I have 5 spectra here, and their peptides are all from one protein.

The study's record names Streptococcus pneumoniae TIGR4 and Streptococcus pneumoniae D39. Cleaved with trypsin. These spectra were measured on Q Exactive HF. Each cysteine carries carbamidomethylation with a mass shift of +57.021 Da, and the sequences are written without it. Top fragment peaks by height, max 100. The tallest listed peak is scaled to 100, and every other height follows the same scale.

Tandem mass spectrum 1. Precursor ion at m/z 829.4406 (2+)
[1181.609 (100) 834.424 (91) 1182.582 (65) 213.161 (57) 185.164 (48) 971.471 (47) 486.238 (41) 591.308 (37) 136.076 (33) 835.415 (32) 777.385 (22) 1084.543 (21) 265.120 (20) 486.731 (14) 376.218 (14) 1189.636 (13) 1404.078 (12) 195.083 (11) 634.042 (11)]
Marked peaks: [(136.076, "imm Y"), (185.164, "a2"), (213.161, "b2"), (265.120, "int(YT)"), (376.218, "b3"), (486.238, "y9++"), (591.308, "y11++"), (777.385, "y7"), (834.424, "y8"), (971.471, "y9"), (1084.543, "y10"), (1181.609, "y11")]
Rank 1: IVYTPLHGTGEMLAR, 0.99

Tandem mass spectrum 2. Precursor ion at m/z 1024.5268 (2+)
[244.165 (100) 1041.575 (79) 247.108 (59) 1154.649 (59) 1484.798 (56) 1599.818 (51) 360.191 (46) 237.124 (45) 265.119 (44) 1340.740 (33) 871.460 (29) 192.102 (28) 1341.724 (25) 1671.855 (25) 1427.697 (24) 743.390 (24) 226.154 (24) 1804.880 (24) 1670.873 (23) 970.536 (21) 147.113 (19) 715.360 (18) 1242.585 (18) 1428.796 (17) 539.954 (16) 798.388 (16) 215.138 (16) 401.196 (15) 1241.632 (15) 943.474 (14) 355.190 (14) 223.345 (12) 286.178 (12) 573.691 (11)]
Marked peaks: [(147.113, "y1"), (215.138, "int(TL)"), (226.154, "y2-H2O"), (237.124, "a2"), (244.165, "y2"), (247.108, "b2-H2O"), (265.119, "b2"), (286.178, "int(TLA)"), (360.191, "b3-H2O"), (715.360, "y7"), (871.460, "y8"), (970.536, "y9"), (1041.575, "y10"), (1154.649, "y11"), (1340.740, "y12"), (1484.798, "y14"), (1599.818, "y15"), (1670.873, "y16"), (1804.880, "b17")]
Rank 1: YTLADGSWIAVRPSGTEPK, 0.99

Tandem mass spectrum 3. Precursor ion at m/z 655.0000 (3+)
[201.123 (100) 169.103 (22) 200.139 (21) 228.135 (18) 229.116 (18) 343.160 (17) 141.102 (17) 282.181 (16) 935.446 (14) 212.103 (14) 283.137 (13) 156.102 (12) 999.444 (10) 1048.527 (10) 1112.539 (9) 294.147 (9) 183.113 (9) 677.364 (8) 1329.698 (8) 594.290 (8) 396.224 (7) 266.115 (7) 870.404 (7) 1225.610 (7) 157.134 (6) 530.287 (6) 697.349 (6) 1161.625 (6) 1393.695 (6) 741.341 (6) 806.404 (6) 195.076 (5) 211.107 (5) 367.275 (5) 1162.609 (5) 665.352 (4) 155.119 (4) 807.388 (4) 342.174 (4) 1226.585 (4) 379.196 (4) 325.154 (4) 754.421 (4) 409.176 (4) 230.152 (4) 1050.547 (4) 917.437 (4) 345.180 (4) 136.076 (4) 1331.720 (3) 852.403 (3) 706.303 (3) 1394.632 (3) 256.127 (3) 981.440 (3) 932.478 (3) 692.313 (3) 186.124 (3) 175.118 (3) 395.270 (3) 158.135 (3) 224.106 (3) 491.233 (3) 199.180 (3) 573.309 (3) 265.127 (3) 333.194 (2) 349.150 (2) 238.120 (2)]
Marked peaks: [(201.123, "a2"), (211.107, "b2-H2O"), (229.116, "b2"), (282.181, "int(PAL)"), (283.137, "int(NPA)"), (294.147, "y2"), (325.154, "b3-H2O"), (333.194, "int(FGK)"), (342.174, "int(NIN)"), (343.160, "b3"), (396.224, "int(INPA)"), (409.176, "y3"), (594.290, "y5"), (665.352, "y12-CH4SO++"), (677.364, "y6-CH4SO"), (697.349, "y12++"), (806.404, "y7-CH4SO"), (852.403, "y7-H2O"), (870.404, "y7"), (935.446, "y8-CH4SO"), (981.440, "y8-H2O"), (999.444, "y8"), (1048.527, "y9-CH4SO"), (1112.539, "y9"), (1225.610, "y10"), (1329.698, "y12-CH4SO"), (1393.695, "y12")]
Rank 1: DININPALIEEFGKDM(ox)K, 0.99

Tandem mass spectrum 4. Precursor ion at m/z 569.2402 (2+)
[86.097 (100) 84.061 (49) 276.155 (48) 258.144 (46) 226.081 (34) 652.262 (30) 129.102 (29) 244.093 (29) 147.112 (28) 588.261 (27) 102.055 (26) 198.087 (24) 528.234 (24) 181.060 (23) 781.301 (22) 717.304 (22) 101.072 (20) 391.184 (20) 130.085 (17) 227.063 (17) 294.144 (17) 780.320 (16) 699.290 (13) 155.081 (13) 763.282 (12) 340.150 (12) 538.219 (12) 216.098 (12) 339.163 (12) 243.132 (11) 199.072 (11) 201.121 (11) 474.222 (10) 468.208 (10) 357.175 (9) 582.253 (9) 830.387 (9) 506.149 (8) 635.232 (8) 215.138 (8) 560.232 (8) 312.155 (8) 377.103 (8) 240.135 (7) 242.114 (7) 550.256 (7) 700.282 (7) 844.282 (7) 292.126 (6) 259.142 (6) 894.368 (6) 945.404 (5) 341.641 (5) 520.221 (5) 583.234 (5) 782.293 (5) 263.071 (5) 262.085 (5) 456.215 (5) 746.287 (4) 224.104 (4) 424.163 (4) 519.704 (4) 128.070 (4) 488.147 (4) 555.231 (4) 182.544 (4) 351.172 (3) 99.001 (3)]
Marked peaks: [(86.097, "imm L/I"), (101.072, "a1"), (102.055, "imm E"), (129.102, "y1-H2O"), (130.085, "y1-NH3"), (147.112, "y1"), (215.138, "int(LE-CO)"), (216.098, "a2"), (226.081, "b2-H2O"), (227.063, "b2-NH3"), (243.132, "int(LE)"), (244.093, "b2"), (258.144, "y2-H2O"), (262.085, "int(NM(ox))"), (263.071, "int(M(ox)D)"), (276.155, "y2"), (339.163, "b3-H2O"), (340.150, "b3-NH3"), (357.175, "b3"), (391.184, "y3"), (468.208, "b4-H2O"), (474.222, "y4-CH4SO"), (538.219, "y4"), (560.232, "precursor-H2O++"), (582.253, "b5-H2O"), (583.234, "b5-NH3"), (588.261, "y5-CH4SO"), (635.232, "y5-NH3"), (652.262, "y5"), (717.304, "y6-CH4SO"), (781.301, "y6"), (830.387, "y7-CH4SO")]
Rank 1: QDLENM(ox)DEK, 0.99

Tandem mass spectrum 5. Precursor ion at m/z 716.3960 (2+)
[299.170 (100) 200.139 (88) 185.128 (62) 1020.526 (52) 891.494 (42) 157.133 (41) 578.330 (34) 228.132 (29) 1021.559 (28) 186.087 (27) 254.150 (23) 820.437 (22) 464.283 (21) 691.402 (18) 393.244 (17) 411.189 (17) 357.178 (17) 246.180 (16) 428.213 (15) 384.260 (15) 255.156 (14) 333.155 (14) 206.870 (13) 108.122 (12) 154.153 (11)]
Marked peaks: [(157.133, "a2"), (185.128, "b2"), (186.087, "int(AN)"), (200.139, "int(NI-CO)"), (228.132, "int(NI)"), (246.180, "y2"), (299.170, "b3"), (333.155, "int(NAF)"), (357.178, "int(NIE)"), (393.244, "y3"), (428.213, "int(ANIE)"), (464.283, "y4"), (578.330, "y5"), (691.402, "y6"), (820.437, "y7"), (891.494, "y8"), (1020.526, "y9")]
Rank 1: IANIEAEINAFVK, 0.99

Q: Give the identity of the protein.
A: Phosphoglucomutase (pgm, A0A0H2ZN08, Streptococcus pneumoniae).

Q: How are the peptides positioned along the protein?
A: QDLENMDEK (22-30), DININPALIEEFGKDMK (215-231), IVYTPLHGTGEMLAR (232-246), YTLADGSWIAVRPSGTEPK (523-541), IANIEAEINAFVK (560-572).

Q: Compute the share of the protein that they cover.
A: The protein has 572 residues and they cover 73 of them (13%).